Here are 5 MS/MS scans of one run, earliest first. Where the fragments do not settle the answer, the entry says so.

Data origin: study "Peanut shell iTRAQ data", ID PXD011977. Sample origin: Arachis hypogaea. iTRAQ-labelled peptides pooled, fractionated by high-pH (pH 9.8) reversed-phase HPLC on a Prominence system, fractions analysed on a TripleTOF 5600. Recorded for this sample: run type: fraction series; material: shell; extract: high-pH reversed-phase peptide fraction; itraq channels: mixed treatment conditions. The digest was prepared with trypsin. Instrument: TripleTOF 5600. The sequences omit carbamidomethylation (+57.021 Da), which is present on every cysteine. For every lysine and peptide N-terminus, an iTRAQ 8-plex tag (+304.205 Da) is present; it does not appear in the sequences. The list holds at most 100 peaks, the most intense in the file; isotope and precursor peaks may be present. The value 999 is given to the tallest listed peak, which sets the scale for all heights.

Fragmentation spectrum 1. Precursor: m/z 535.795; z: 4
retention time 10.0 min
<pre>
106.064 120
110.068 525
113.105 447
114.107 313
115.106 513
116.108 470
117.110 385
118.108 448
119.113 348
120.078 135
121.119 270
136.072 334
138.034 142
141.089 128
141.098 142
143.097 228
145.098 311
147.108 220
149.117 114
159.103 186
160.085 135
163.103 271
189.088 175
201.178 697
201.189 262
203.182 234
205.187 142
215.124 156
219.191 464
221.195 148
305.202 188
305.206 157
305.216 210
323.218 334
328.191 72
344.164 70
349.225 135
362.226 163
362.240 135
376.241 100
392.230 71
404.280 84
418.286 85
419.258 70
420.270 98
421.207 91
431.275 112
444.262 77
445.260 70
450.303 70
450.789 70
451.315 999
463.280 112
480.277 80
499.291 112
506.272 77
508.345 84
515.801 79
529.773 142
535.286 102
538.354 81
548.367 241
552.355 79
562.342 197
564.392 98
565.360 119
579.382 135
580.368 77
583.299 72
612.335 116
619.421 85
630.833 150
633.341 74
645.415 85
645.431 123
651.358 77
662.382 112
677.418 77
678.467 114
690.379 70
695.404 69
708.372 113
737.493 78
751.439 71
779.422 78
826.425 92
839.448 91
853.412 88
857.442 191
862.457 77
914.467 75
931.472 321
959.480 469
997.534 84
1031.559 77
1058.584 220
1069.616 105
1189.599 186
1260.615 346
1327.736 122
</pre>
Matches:
- ASSTGATVSYAPPPPK picked at isotope +1 - very high
PTMs: only the fixed ones
Species: Arachis hypogaea
Measured neutral mass: 2139.151 Da (M+1 peak)
Assignments:
  451.315 y1
  548.367 y2
  645.431 y3
  323.218 y3²⁺
  420.270 y5²⁺
  376.241 b1
  463.280 b2
  651.358 b4
  708.372 b5
  779.422 b6
  633.341 b4-H2O
  690.379 b5-H2O
  862.457 b7-H2O
  113.105 reporter
  114.107 reporter
  115.106 reporter
  116.108 reporter
  117.110 reporter
  118.108 reporter
  119.113 reporter
  121.119 reporter

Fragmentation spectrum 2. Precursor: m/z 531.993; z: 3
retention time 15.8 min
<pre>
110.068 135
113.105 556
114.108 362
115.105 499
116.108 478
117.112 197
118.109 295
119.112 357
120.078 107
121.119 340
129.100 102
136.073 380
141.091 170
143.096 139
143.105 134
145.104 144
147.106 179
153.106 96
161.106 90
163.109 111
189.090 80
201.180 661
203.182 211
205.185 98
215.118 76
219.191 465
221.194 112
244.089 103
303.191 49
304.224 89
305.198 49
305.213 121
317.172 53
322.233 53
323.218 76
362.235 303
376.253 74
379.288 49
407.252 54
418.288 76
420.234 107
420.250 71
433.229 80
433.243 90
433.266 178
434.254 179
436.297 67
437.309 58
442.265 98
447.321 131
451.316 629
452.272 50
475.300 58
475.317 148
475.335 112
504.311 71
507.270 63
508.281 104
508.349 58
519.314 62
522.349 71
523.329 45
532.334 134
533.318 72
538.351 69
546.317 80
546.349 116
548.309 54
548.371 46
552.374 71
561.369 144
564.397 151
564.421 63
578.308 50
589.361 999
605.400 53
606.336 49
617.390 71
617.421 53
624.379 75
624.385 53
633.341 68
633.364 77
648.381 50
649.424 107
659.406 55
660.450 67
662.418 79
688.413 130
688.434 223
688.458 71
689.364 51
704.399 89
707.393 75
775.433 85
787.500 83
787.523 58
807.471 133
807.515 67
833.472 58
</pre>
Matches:
- GLNVVN[Deamidated]QIK - low
- GLNVVNQIK picked at isotope +1 - very low
- GLNVVNQ[Deamidated]IK - very low
Species: Arachis hypogaea
Measured neutral mass: 1592.957 Da
Assignments (top candidate):
  451.316 y1
  564.397 y2
  362.235 b1
  475.317 b2
  589.361 b3
  688.434 b4
  787.500 b5
  447.321 a2
  561.369 a3
  305.213 cleaved tag
  113.105 reporter
  114.108 reporter
  115.105 reporter
  116.108 reporter
  117.112 reporter
  118.109 reporter
  119.112 reporter
  121.119 reporter

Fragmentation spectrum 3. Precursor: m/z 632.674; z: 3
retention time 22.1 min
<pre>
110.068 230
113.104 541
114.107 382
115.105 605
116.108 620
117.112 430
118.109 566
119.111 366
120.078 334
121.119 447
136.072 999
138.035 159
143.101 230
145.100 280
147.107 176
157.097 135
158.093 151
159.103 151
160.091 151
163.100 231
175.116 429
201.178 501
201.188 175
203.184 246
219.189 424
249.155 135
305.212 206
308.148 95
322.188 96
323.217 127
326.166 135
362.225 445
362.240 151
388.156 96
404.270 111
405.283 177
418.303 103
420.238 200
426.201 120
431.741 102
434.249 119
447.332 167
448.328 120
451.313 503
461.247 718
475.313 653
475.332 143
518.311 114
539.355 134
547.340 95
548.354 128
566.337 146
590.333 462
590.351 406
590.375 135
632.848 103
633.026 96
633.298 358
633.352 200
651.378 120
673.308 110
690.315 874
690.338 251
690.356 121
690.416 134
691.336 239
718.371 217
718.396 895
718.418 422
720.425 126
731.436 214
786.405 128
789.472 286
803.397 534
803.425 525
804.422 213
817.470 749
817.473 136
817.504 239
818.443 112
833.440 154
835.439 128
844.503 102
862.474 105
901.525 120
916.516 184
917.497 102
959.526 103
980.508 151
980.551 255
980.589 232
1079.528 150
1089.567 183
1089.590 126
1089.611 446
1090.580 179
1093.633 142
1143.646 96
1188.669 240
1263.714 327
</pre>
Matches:
- GIN[Deamidated]QVYIIGGDGTQR - very high
PTMs: deamidation on N3
Species: Arachis hypogaea
Measured neutral mass: 1895.000 Da
Assignments:
  175.116 y1
  461.247 y4
  690.315 y7
  803.397 y8
  1079.528 y10
  362.240 b1
  475.313 b2
  590.351 b3
  718.396 b4
  817.473 b5
  980.551 b6
  1093.633 b7
  1263.714 b9
  158.093 y1-NH3
  308.148 y6-H2O²⁺
  1188.669 b8-H2O
  447.332 a2
  789.472 a5
  305.212 cleaved tag
  113.104 reporter
  114.107 reporter
  115.105 reporter
  116.108 reporter
  117.112 reporter
  118.109 reporter
  119.111 reporter
  121.119 reporter

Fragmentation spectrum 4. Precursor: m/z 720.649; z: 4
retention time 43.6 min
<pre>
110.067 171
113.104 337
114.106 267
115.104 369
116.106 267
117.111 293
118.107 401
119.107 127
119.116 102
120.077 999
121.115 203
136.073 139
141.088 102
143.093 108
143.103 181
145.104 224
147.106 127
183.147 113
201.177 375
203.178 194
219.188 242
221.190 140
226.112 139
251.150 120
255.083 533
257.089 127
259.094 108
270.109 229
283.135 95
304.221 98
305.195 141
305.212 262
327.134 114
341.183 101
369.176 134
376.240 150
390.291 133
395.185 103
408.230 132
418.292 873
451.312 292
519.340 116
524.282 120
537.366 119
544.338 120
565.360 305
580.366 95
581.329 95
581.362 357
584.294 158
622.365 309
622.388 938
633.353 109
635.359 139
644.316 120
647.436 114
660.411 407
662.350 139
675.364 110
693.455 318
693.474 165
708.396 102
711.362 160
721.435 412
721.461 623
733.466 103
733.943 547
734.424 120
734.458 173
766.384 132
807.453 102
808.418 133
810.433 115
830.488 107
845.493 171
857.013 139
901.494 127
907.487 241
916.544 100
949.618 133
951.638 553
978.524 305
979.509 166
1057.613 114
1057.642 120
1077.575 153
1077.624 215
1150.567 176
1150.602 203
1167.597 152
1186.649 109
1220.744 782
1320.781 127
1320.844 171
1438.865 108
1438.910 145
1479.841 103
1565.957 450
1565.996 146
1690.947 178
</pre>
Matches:
- TLKPGDVFVFPQGQLHFQVN - high
PTMs: only the fixed ones
Measured neutral mass: 2878.567 Da
Specificity: one end was not made by the enzyme
Assignments:
  644.316 y5
  1167.597 y10
  584.294 y10²⁺
  519.340 b2
  951.638 b3
  1220.744 b6
  660.411 b7²⁺
  733.943 b8²⁺
  1565.957 b9
  857.013 b10²⁺
  1150.567 y10-NH3
  305.212 cleaved tag
  113.104 reporter
  114.106 reporter
  115.104 reporter
  116.106 reporter
  117.111 reporter
  118.107 reporter
  119.107 reporter
  119.116 reporter
  121.115 reporter

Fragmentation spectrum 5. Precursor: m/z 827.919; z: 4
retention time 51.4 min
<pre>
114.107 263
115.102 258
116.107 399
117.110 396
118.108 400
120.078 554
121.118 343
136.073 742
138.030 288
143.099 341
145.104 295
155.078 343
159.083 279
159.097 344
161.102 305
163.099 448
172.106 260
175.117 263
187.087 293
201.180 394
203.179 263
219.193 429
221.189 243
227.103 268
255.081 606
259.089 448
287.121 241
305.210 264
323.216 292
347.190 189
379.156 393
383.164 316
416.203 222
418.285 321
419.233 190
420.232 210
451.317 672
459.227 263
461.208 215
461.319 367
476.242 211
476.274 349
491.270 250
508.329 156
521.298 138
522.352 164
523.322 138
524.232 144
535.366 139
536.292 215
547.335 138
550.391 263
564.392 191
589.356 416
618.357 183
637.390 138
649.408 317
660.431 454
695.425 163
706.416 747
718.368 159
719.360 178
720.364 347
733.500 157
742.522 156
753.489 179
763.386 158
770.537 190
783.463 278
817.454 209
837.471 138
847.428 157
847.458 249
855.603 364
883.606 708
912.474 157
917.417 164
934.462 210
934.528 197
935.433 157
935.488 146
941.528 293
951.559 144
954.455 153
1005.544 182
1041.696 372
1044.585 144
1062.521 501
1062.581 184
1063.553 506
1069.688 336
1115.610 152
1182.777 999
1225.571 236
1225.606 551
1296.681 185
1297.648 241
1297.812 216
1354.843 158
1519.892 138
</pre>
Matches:
- RPLVLWLN[Deamidated]GGPGCSSIAYGASEEIGPFR - very high
PTMs: deamidation on N8
Measured neutral mass: 3307.647 Da
Assignments:
  175.117 y1
  419.233 y3
  589.356 y5
  847.428 y7
  934.462 y8
  1062.521 y10
  1225.571 y11
  461.319 b1
  883.606 b5
  1069.688 b6
  1182.777 b7
  1297.812 b8
  649.408 b8²⁺
  1354.843 b9
  706.416 b10²⁺
  783.463 b12²⁺
  459.227 y4-NH3
  753.489 b4-NH3
  1115.610 b18-NH3²⁺
  1041.696 a6
  136.073 immonium Y
  114.107 reporter
  115.102 reporter
  116.107 reporter
  117.110 reporter
  118.108 reporter
  121.118 reporter